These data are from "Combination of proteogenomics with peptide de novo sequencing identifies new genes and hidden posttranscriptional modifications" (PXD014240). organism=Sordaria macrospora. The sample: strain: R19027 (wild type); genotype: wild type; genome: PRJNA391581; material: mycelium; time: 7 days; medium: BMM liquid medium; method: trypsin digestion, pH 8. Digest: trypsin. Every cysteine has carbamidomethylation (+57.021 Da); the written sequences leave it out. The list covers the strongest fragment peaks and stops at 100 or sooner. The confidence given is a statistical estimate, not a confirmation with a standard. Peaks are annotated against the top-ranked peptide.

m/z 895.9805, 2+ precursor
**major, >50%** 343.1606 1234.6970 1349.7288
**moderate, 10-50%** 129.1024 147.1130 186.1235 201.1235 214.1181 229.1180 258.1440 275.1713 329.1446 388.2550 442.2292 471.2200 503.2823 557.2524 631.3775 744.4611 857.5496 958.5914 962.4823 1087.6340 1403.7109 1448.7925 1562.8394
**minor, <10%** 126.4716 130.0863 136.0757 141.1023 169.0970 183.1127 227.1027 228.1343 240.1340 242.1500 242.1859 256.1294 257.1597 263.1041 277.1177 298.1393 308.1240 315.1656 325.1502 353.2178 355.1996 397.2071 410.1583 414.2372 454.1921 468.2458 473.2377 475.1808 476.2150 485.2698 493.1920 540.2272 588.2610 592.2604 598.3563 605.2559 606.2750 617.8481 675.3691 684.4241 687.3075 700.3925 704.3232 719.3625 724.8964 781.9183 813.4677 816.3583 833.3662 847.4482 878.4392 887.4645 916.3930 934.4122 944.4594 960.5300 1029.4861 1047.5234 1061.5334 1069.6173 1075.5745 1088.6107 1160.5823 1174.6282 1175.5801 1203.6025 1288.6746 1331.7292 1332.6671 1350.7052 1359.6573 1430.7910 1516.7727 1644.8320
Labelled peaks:
| m/z | ion |
|---|---|
| 147.1130 | y1 +K |
| 275.1713 | y2 +Q |
| 388.2550 | y3 +I |
| 503.2823 | y4 +D |
| 631.3775 | y5 +K |
| 744.4611 | y6 +L |
| 857.5496 | y7 +I |
| 958.5914 | y8 +T |
| 1087.6340 | y9 +E |
| 1234.6970 | y10 +F |
| 617.8481 | y10++ |
| 1349.7288 | y11 +D |
| 675.3691 | y11++ |
| 1448.7925 | y12 +V |
| 724.8964 | y12++ |
| 1562.8394 | y13 +N |
| 781.9183 | y13++ |
| 229.1180 | b2 +DL |
| 343.1606 | b3 +N |
| 442.2292 | b4 +V |
| 557.2524 | b5 +D |
| 704.3232 | b6 +F |
| 833.3662 | b7 +E |
| 934.4122 | b8 +T |
| 1160.5823 | b10 +IL |
| 1288.6746 | b11 +K |
| 1403.7109 | b12 +D |
| 1516.7727 | b13 +I |
| 1644.8320 | b14 +Q |
| 129.1024 | y1-H2O |
| 130.0863 | y1-NH3 |
| 257.1597 | y2-H2O |
| 258.1440 | y2-NH3 |
| 485.2698 | y4-H2O |
| 1069.6173 | y9-H2O |
| 1331.7292 | y11-H2O |
| 1430.7910 | y12-H2O |
| 325.1502 | b3-H2O |
| 540.2272 | b5-NH3 |
| 1029.4861 | b9-H2O |
| 201.1235 | a2 |
| 315.1656 | a3 |
| 414.2372 | a4 |
| 887.4645 | precursor-NH3++ |
| 186.1235 | internal NV-CO |
| 214.1181 | internal NV |
| 228.1343 | internal LN |
| 242.1500 | internal IQ |
| 242.1859 | internal LK |
| 263.1041 | internal DF |
| 277.1177 | internal FE |
| 329.1446 | internal NVD |
| 476.2150 | internal NVDF |
| 493.1920 | internal DFET |
Hits:
* DLNVDFETILKDIQK (0.99)
Modifications: none | Chemical formula: C80H131N19O27 | Calculated monoisotopic mass: 1789.9462 Da | Mass error: +0.1 ppm | Intensity explained: 82% | Order not fixed by the main ion series: D1-L2